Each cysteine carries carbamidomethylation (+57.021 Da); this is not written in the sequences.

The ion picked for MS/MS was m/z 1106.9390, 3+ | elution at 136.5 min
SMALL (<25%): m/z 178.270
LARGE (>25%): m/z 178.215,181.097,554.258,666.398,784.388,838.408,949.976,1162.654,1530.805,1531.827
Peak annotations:
ion	m/z
y6	666.398
y11	1162.654
y15	1530.805
b7	784.388
Ranked matches:
#1 HAPTYTIPLSPVLSPTLPAEAPTAQVPPSLPR	toss-up
Measured neutral mass: 3317.795 Da

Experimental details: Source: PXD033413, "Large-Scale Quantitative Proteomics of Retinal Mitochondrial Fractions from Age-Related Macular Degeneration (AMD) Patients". The sample material stems from Homo sapiens. Proteolysis was carried out with trypsin. The instrument in this experiment was Orbitrap Fusion Lumos.